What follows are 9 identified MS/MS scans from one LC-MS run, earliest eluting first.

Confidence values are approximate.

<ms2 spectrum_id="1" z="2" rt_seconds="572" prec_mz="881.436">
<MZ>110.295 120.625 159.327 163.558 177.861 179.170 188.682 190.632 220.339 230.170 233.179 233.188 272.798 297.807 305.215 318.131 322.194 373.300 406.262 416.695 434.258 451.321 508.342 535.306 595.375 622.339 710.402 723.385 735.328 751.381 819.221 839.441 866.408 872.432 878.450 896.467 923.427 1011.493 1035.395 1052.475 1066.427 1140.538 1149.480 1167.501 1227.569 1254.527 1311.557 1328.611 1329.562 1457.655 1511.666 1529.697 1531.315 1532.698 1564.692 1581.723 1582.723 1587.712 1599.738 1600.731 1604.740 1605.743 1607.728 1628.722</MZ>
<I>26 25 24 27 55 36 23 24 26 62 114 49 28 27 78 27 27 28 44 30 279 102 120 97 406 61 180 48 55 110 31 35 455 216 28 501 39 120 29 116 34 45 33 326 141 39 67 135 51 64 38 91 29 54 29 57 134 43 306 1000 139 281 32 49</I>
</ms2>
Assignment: (+304.21)-ETSEDGEDSGK(+304.21) [99%]
Fragment matches: whole tag at 305.215, internal TSE at 318.131, a1 at 406.262, b1 at 434.258, y1 at 451.321, y2 at 508.342, b2 at 535.306, y3 at 595.375, b3 at 622.339, y4 at 710.402, a4 at 723.385, b4 at 751.381, y5 at 839.441, b5 at 866.408, precursor-H2O^2 at 872.432, y6-H2O at 878.450, y6 at 896.467, b6 at 923.427, y7 at 1011.493, b7 at 1052.475, y8 at 1140.538, b8-H2O at 1149.480, b8 at 1167.501, y9 at 1227.569, b9 at 1254.527, b10 at 1311.557, y10 at 1328.611

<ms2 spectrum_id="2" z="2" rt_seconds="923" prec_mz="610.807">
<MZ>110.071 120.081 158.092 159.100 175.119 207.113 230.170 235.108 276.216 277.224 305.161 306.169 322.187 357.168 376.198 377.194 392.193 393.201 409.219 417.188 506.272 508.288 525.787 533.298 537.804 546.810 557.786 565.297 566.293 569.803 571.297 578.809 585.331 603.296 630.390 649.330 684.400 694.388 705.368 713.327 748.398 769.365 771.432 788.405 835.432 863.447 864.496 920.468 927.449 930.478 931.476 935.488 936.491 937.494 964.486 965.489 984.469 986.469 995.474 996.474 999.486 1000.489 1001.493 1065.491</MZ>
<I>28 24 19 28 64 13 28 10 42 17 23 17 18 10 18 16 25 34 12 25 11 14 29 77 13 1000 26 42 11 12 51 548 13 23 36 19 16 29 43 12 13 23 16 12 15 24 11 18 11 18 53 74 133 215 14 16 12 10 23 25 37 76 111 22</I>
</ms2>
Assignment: (+304.21)-M(+15.99)GGM(+15.99)VSFR [90%]
Fragment matches: immonium F at 120.081, y1-NH3 at 158.092, y1 at 175.119, y2-NH3 at 305.161, y2 at 322.187, y3-NH3 at 392.193, y3 at 409.219, y4 at 508.288, b3 at 566.293, precursor-CH4SO^2 at 578.809, b4-CH4SO at 649.330, y7-CH4SO at 705.368, b4 at 713.327, b5-CH4SO at 748.398, y7 at 769.365, b6-CH4SO at 835.432

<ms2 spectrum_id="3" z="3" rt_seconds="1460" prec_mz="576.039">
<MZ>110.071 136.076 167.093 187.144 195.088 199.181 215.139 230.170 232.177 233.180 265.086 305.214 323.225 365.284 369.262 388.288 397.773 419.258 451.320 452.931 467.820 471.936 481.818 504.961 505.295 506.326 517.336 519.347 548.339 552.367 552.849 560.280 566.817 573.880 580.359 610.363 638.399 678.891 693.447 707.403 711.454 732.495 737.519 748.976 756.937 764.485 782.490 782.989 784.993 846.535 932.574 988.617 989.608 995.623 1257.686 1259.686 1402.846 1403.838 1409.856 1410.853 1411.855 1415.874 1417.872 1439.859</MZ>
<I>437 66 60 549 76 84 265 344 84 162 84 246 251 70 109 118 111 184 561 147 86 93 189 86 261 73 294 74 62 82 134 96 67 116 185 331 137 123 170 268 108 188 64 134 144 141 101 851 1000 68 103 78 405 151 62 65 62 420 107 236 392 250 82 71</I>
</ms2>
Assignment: (+304.21)-AGPK(+304.21)ALEK(+304.21) [90%]
Fragment matches: whole tag at 305.214, y1 at 451.320, b4^2 at 481.818, b5^2 at 517.336, b6^2 at 573.880, y2 at 580.359, b7^2 at 638.399, y3 at 693.447, y4 at 764.485

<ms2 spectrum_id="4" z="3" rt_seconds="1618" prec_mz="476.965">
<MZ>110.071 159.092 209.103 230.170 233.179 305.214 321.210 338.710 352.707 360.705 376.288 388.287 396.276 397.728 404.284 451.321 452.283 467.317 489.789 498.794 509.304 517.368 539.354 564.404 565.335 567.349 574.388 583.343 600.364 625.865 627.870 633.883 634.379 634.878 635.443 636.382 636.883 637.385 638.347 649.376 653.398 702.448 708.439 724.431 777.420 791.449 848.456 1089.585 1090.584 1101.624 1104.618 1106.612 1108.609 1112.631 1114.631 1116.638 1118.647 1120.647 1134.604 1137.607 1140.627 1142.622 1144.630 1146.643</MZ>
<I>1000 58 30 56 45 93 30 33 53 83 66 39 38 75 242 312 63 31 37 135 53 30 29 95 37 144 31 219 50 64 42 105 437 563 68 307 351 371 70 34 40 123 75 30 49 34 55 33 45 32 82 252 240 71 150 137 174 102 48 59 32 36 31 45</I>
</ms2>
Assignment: (+304.21)-FGERALK(+304.21) [90%]
Fragment matches: whole tag at 305.214, y4^2 at 396.276, b4^2 at 397.728, y1 at 451.321, b1 at 452.283, b6^2 at 489.789, b2 at 509.304, y2 at 564.404, y3 at 635.443, b3 at 638.347, b4-NH3 at 777.420, b5-NH3 at 848.456

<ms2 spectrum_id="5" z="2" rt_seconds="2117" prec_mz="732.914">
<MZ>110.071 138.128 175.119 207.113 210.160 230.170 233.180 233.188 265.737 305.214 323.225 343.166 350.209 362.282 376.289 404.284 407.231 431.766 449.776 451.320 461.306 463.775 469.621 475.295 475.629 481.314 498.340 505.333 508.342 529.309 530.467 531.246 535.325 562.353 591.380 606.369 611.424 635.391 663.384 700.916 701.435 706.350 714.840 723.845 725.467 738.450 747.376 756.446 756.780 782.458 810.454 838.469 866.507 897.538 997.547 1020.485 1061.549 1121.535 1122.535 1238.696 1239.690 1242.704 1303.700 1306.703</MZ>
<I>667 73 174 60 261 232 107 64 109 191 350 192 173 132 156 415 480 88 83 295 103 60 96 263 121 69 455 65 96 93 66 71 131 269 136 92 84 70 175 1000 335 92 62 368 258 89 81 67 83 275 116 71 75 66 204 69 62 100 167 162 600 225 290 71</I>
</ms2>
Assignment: (+304.21)-VMQFM(+15.99)GK(+304.21) [90%]
Fragment matches: whole tag at 305.214, a1 at 376.289, b1 at 404.284, y1 at 451.320, y2 at 508.342, b2 at 535.325, y3-CH4SO at 591.380, a3 at 635.391, b3 at 663.384, precursor-CH4SO^2 at 700.916, y4-CH4SO at 738.450, a4 at 782.458, b4 at 810.454, y5-CH4SO at 866.507, y6-CH4SO at 997.547, y6 at 1061.549

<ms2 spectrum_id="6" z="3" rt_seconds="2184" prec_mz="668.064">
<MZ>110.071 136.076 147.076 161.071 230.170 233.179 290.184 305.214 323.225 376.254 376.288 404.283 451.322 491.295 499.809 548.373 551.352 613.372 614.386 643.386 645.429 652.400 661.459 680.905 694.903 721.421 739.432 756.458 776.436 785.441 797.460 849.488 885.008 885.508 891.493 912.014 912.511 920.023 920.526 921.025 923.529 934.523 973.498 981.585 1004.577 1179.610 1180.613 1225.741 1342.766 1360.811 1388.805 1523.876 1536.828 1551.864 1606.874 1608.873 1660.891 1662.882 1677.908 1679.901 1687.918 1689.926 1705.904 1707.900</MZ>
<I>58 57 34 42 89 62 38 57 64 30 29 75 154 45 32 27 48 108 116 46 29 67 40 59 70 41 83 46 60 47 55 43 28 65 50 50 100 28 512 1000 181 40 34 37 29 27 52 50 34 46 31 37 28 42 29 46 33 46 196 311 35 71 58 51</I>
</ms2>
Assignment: (+304.21)-AQRPGLALNYYK(+304.21) [99%]
Fragment matches: immonium Y at 136.076, whole tag at 305.214, b1 at 376.254, y1 at 451.322, b7-NH3^2 at 491.295, b7^2 at 499.809, b9^2 at 613.372, y2 at 614.386, b3-NH3 at 643.386, b10^2 at 694.903, b11^2 at 776.436, b5-NH3 at 797.460, y4 at 891.493, b7-NH3 at 981.585, y5 at 1004.577, b9 at 1225.741, y9 at 1342.766, a10 at 1360.811, b10 at 1388.805, a11 at 1523.876, b11 at 1551.864

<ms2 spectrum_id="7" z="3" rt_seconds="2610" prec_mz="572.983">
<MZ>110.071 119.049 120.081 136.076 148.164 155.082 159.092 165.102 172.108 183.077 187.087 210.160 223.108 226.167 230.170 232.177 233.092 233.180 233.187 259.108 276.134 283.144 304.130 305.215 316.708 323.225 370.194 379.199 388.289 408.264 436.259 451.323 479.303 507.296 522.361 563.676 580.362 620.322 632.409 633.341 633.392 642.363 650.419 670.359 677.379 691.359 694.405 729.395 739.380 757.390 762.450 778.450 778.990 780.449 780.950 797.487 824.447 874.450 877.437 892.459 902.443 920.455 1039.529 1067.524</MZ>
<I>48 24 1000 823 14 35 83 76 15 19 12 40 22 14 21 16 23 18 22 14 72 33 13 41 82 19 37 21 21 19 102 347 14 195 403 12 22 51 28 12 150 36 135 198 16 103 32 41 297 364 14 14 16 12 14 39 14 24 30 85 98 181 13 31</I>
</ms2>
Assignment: (+304.21)-MAYSYFQAK(+304.21) [99%]
Fragment matches: immonium F at 120.081, immonium Y at 136.076, y1^2 at 226.167, internal FQ at 276.134, whole tag at 305.215, a1 at 408.264, b1 at 436.259, y1 at 451.323, a2 at 479.303, b2 at 507.296, y2 at 522.361, y3-H2O at 632.409, y3-NH3 at 633.392, a3 at 642.363, y3 at 650.419, b3 at 670.359, a4 at 729.395, b4-H2O at 739.380, b4 at 757.390, y4 at 797.487, a5 at 892.459, b5-H2O at 902.443, b5 at 920.455, a6 at 1039.529, b6 at 1067.524

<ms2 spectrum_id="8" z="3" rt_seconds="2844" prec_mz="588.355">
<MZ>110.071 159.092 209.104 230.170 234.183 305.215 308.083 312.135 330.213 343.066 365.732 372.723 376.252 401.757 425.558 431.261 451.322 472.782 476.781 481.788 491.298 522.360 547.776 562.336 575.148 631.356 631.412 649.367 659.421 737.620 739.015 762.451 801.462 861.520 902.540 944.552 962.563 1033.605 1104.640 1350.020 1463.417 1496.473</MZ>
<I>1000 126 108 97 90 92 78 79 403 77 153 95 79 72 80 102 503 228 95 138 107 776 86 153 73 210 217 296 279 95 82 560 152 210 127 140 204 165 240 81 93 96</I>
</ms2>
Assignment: (+304.21)-WASLVTAAHAK(+304.21) [99%]
Fragment matches: immonium H at 110.071, immonium W at 159.092, internal AH at 209.104, whole tag at 305.215, y3^2 at 330.213, y4^2 at 365.732, y1 at 451.322, b1 at 491.298, y2 at 522.360, b2 at 562.336, b3-H2O at 631.356, b3 at 649.367, y3 at 659.421, b4 at 762.451, b5 at 861.520, y6 at 902.540, b6-H2O at 944.552, b6 at 962.563, b7 at 1033.605, b8 at 1104.640

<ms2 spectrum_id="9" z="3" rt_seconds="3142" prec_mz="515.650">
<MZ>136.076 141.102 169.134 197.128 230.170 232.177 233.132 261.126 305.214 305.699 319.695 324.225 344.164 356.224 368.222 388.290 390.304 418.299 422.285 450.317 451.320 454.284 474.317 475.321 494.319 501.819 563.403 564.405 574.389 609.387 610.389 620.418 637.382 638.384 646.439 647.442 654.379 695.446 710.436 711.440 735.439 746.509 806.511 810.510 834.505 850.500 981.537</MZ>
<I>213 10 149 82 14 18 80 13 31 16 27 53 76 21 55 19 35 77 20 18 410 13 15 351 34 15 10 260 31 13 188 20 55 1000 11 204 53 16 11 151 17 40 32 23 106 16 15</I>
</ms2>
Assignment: (+304.21)-IGYPVM(+15.99)IK(+304.21) [99%]
Fragment matches: immonium Y at 136.076, internal PV-CO at 169.134, internal PV at 197.128, internal M(+15.99)I-CO at 233.132, internal M(+15.99)I at 261.126, whole tag at 305.214, y3-CH4SO^2 at 324.225, internal PVM(+15.99) at 344.164, y3^2 at 356.224, a1 at 390.304, b1 at 418.299, y5-CH4SO^2 at 422.285, y1 at 451.320, y5^2 at 454.284, b2 at 475.321, precursor-CH4SO^3 at 494.319, y2 at 564.405, a3 at 610.389, b3 at 638.384, y3-CH4SO at 647.442, y3 at 711.440, b4 at 735.439, y4-CH4SO at 746.509, a5 at 806.511, y4 at 810.510, b5 at 834.505, b6 at 981.537

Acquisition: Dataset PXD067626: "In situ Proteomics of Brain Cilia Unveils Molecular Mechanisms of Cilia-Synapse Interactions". The sample was sourced from Mus musculus. The sample: extract: streptavidin-enriched biotinylated proteins; fraction: fraction 1. Protein cleavage by trypsin. Fragmentation mode: HCD.